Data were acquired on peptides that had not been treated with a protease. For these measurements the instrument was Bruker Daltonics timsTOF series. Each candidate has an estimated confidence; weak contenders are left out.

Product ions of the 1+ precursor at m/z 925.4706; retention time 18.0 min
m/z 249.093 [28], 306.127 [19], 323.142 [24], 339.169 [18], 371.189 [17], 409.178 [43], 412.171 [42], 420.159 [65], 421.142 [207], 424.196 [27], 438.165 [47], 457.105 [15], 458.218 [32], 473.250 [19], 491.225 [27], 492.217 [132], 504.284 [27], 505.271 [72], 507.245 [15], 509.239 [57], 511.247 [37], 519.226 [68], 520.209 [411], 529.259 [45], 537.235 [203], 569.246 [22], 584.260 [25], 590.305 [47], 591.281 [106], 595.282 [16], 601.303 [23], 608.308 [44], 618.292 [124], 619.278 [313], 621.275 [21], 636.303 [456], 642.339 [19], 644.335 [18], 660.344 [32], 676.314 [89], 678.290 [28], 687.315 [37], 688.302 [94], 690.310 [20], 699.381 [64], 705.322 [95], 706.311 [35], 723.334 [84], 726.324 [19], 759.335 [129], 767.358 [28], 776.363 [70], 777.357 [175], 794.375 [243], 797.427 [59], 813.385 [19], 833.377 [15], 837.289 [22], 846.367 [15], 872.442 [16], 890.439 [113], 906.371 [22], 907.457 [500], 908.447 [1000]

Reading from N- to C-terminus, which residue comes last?
Leucine or isoleucine, i.e. L/I.

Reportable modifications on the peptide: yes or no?
None to report.

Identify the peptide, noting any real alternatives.
#1 QHGDVVSAI: confident

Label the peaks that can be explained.
660.344 -> y7; 323.142 -> b3; 438.165 -> b4; 537.235 -> b5; 636.303 -> b6; 723.334 -> b7; 794.375 -> b8; 642.339 -> y7-H2O; 420.159 -> b4-H2O; 421.142 -> b4-NH3; 519.226 -> b5-H2O; 520.209 -> b5-NH3; 618.292 -> b6-H2O; 619.278 -> b6-NH3; 705.322 -> b7-H2O; 706.311 -> b7-NH3; 776.363 -> b8-H2O; 777.357 -> b8-NH3; 509.239 -> a5; 608.308 -> a6; 907.457 -> parent-H2O; 908.447 -> parent-NH3; 371.189 -> internal-GDVV; 409.178 -> internal-HGDV

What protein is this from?
Na(+)/H(+) exchange regulatory cofactor NHE-RF1 (NHERF1, O14745), residues 211 to 219.

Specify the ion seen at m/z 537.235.
For m/z 537.235, the assignment is b5: the first 5 residues (QHGDV), charge 1+.